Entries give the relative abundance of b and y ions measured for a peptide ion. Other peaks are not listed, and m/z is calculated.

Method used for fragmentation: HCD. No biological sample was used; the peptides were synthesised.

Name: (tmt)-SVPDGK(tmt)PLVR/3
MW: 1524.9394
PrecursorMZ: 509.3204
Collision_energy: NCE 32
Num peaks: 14
175.119 23 y1
317.202 6 b1
416.271 14 b2
449.805 100 y6 2+
484.324 5 y4
507.319 2 y7 2+
521.818 39 b6 2+
555.845 20 y8 2+
570.345 2 b7 2+
605.379 6 y9 2+
626.887 22 b8 2+
628.350 42 b4
676.421 21 b9 2+
1110.683 3 y8

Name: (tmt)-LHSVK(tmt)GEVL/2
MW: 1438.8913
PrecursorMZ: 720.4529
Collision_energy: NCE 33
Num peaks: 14
231.170 2 y2
343.254 57 b1
480.313 27 b2
512.339 34 b5 2+
540.850 8 b6 2+
549.329 23 y8 2+
567.345 12 b3
605.371 100 b7 2+
654.906 92 b8 2+
666.414 13 b4
774.492 18 y5
873.561 11 y6
960.593 28 y7
1097.652 42 y8

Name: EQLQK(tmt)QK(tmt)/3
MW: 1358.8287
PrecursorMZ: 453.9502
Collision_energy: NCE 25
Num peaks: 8
258.108 20 b2
371.193 5 b3
376.276 38 y1
428.758 3 b5 2+
431.300 100 y3 2+
495.329 80 y4 2+
504.334 51 y2
551.871 92 y5 2+

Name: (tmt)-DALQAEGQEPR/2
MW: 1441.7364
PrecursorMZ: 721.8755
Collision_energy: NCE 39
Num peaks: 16
175.119 14 y1
272.172 100 y2
345.197 32 b1
401.214 2 y3
416.234 26 b2
529.318 23 b3
586.294 24 y5
657.377 28 b4
715.337 4 y6
728.414 16 b5
786.374 9 y7
857.457 13 b6
1027.517 5 y9
1042.537 8 b8
1098.554 13 y10
1171.579 8 b9

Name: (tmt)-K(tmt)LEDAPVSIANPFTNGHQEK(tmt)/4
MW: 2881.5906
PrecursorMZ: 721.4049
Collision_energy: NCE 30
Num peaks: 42
294.218 5 b1 2+
376.276 29 y1
385.722 24 y4 2+
414.232 13 y5 2+
415.281 10 b3 2+
471.254 11 y6 2+
472.794 100 b4 2+
505.318 27 y2
508.313 40 b5 2+
521.778 14 y7 2+
556.839 10 b6 2+
595.312 3 y8 2+
606.374 30 b7 2+
623.334 6 y15 3+
633.377 36 y3
643.838 48 y9 2+
649.890 43 b8 2+
700.860 11 y10 2+
706.432 32 b9 2+
736.378 19 y11 2+
741.950 52 b10 2+
750.748 16 b17 3+
770.436 13 y4
792.920 5 y12 2+
793.434 21 b18 3+
798.972 73 b11 2+
827.457 19 y5
836.436 25 y13 2+
885.970 5 y14 2+
921.032 5 b13 2+
934.497 14 y15 2+
941.500 21 y6
944.582 8 b4
970.015 21 y16 2+
971.556 8 b14 2+
1015.619 10 b5
1028.578 6 b15 2+
1042.548 22 y7
1057.088 8 b16 2+
1189.616 5 y8
1286.669 13 y9
1400.712 3 y10

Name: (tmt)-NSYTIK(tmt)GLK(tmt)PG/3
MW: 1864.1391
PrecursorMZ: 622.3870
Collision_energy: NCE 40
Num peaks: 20
173.092 50 y2
344.213 100 b1
431.245 78 b2
529.360 39 y6 2+
530.350 61 y3
583.353 42 b6 2+
585.902 19 y7 2+
594.308 70 b3
611.863 53 b7 2+
636.426 24 y8 2+
643.434 14 y4
668.405 47 b8 2+
695.356 88 b4
700.456 79 y5
717.958 9 y9 2+
761.474 34 y10 2+
808.440 45 b5
1057.713 10 y6
1165.698 9 b6
1222.720 9 b7

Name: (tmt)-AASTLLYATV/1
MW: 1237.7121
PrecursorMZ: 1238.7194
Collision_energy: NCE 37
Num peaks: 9
219.134 2 y2
301.207 30 b1
372.244 30 b2
459.276 40 b3
560.324 100 b4
673.408 92 b5
786.492 56 b6
949.556 13 b7
1020.593 4 b8

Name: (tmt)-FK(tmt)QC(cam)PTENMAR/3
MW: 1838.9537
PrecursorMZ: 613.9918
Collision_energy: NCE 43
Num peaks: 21
175.119 100 y1
246.156 10 y2
367.752 15 b2 2+
377.197 5 y3
377.239 18 b1
431.781 28 b3 2+
491.239 34 y4
511.797 46 b4 2+
610.847 20 b6 2+
620.282 8 y5
675.368 29 b7 2+
721.330 9 y6
732.389 36 b8 2+
734.497 2 b2
797.910 2 b9 2+
818.383 36 y7
833.428 6 b10 2+
862.555 3 b3
978.413 11 y8
1022.586 2 b4
1106.472 8 y9

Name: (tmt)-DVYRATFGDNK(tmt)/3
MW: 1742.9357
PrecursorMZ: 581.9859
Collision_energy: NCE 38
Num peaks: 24
245.663 1 y2 2+
345.197 36 b1
376.276 24 y1
382.219 27 b4 2+
405.221 3 y5 2+
417.737 3 b5 2+
444.266 31 b2
468.261 5 b6 2+
490.319 88 y2
541.795 4 b7 2+
569.314 4 y8 2+
570.306 8 b8 2+
605.346 17 y3
607.329 21 b3
627.819 100 b9 2+
650.846 7 y9 2+
662.367 55 y4
684.841 8 b10 2+
700.380 38 y10 2+
763.430 2 b4
809.435 21 y5
910.483 10 y6
981.520 8 y7
1254.632 3 b9